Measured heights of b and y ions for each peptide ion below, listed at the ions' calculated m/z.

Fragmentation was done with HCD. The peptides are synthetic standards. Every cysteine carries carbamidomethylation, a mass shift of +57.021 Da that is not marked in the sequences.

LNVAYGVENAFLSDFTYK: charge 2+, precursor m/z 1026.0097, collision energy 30
228.134: 100.00 [b2]
310.176: 11.80 [y2]
327.203: 58.89 [b3]
398.240: 27.34 [b4]
411.224: 6.11 [y3]
558.292: 10.25 [y4]
618.325: 9.45 [b6]
673.319: 9.66 [y5]
760.351: 34.67 [y6]
873.435: 14.27 [y7]
1020.504: 25.90 [y8]
1091.541: 14.60 [y9]
1205.584: 12.92 [y10]
1334.626: 36.30 [y11]
1433.695: 10.05 [y12]
1490.716: 51.95 [y13]
1653.780: 21.53 [y14]
1724.817: 11.31 [y15]

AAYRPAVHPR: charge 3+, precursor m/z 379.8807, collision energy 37
143.081: 4.11 [b2]
175.119: 100.00 [y1]
205.119: 4.57 [y3^2]
272.172: 35.57 [y2]
338.698: 4.36 [y6^2]
409.231: 8.82 [y3]
462.246: 8.69 [b4]
498.280: 14.33 [y8^2]
508.299: 5.95 [y4]
533.799: 18.65 [y9^2]
579.336: 6.18 [y5]
676.389: 35.67 [y6]
729.404: 4.15 [b7]

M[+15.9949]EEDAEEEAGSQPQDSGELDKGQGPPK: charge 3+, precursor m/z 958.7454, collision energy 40
147.113: 11.25 [y1]
244.166: 46.39 [y2]
277.085: 61.43 [b2]
341.218: 100.00 [y3]
398.240: 81.01 [y4]
406.128: 34.91 [b3]
521.155: 22.36 [b4]
526.298: 12.74 [y5]
583.320: 73.58 [y6]
592.192: 16.83 [b5]
606.815: 10.78 [y12^2]
664.328: 5.68 [y13^2]
711.415: 80.13 [y7]
721.234: 11.32 [b6]
728.357: 14.62 [y14^2]
776.884: 39.99 [y15^2]
826.442: 35.11 [y8]
850.277: 8.11 [b7]
939.526: 29.42 [y9]
1068.568: 10.16 [y10]
1125.590: 25.63 [y11]
1212.622: 41.63 [y12]
1327.649: 30.79 [y13]
1552.760: 41.26 [y15]

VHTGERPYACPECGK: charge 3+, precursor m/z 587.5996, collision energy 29
147.113: 2.40 [y1]
204.134: 3.38 [y2]
237.135: 38.67 [b2]
338.182: 4.72 [b3]
340.677: 1.26 [b6^2]
364.165: 6.09 [y3]
493.208: 0.83 [y4]
586.269: 3.48 [b10^2]
590.260: 5.04 [y5]
619.276: 2.35 [y10^2]
683.798: 4.20 [y11^2]
699.317: 2.71 [b12^2]
712.308: 20.50 [y12^2]
762.832: 100.00 [y13^2]
821.328: 1.41 [y7]
831.362: 3.27 [y14^2]
1081.444: 1.10 [y9]

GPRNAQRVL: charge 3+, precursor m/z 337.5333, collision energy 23
132.102: 23.71 [y1]
155.081: 4.75 [b2]
156.095: 2.07 [b3^2]
213.116: 10.36 [b4^2]
231.170: 6.71 [y2]
248.635: 22.84 [b5^2]
258.169: 4.94 [y4^2]
293.687: 15.39 [y5^2]
311.183: 13.29 [b3]
312.664: 3.23 [b6^2]
387.271: 88.57 [y3]
390.715: 88.13 [b7^2]
425.226: 51.86 [b4]
428.759: 66.06 [y7^2]
440.249: 52.93 [b8^2]
477.286: 30.54 [y8^2]
496.263: 18.53 [b5]
515.330: 100.00 [y4]
586.367: 14.79 [y5]
624.321: 1.14 [b6]
700.410: 1.35 [y6]

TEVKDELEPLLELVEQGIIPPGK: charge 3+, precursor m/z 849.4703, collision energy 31
147.113: 1.75 [y1]
204.134: 2.09 [y2]
301.187: 12.78 [y3]
330.166: 0.55 [b3]
398.240: 100.00 [y4]
511.324: 5.69 [y5]
577.801: 5.15 [b10^2]
624.408: 0.81 [y6]
634.343: 2.40 [b11^2]
640.366: 1.47 [y12^2]
681.429: 6.03 [y7]
698.864: 9.41 [b12^2]
753.451: 0.71 [y14^2]
755.406: 5.17 [b13^2]
804.940: 1.65 [b14^2]
809.488: 3.85 [y8]
815.415: 2.95 [b7]
869.461: 1.26 [b15^2]
938.531: 8.13 [y9]
944.457: 2.34 [b8]
962.002: 8.62 [b17^2]
1018.544: 1.16 [b18^2]
1037.599: 3.65 [y10]
1150.683: 1.67 [y11]
1154.594: 0.80 [b10]
1267.678: 2.45 [b11]
1279.726: 1.76 [y12]
1396.721: 4.29 [b12]
1509.805: 2.23 [b13]
1608.873: 1.20 [b14]

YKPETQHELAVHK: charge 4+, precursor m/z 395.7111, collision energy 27
147.113: 32.45 [y1]
284.172: 43.43 [y2]
292.166: 25.34 [b2]
383.240: 10.85 [y3]
417.235: 22.05 [y7^2]
430.226: 100.00 [y11^3]
442.717: 7.35 [b7^2]
454.277: 29.93 [y4]
472.925: 13.57 [y12^3]
481.264: 6.93 [y8^2]
507.238: 8.36 [b8^2]
531.788: 27.88 [y9^2]
563.780: 9.69 [b9^2]
567.361: 36.11 [y5]
596.309: 26.12 [y10^2]
644.836: 16.46 [y11^2]
696.404: 22.80 [y6]
833.463: 14.75 [y7]

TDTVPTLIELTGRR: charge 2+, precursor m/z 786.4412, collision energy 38
175.119: 38.23 [y1]
217.082: 63.53 [b2]
318.130: 73.83 [b3]
331.220: 1.77 [y2]
388.242: 1.93 [y3]
417.198: 3.78 [b4]
479.296: 4.48 [y8^2]
489.289: 5.44 [y4]
529.819: 3.55 [y9^2]
578.346: 100.00 [y10^2]
602.373: 12.26 [y5]
627.880: 10.27 [y11^2]
678.404: 42.68 [y12^2]
731.416: 8.04 [y6]
735.917: 1.88 [y13^2]
844.500: 9.25 [y7]
957.584: 5.24 [y8]
1058.632: 5.06 [y9]
1155.684: 48.90 [y10]
1254.753: 1.38 [y11]

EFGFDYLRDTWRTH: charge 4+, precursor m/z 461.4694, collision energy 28
156.077: 7.03 [y1]
257.124: 0.67 [y2]
277.118: 1.04 [b2]
350.680: 6.84 [y5^2]
413.226: 2.13 [y3]
416.548: 10.72 [y9^3]
454.890: 34.77 [y10^3]
486.244: 3.33 [y7^2]
503.913: 21.78 [y11^3]
522.920: 46.07 [y12^3]
542.786: 14.51 [y8^2]
599.305: 1.78 [y4]
624.318: 30.25 [y9^2]
681.831: 100.00 [y10^2]
700.353: 1.18 [y5]
755.365: 2.10 [y11^2]
783.876: 4.76 [y12^2]
815.379: 1.01 [y6]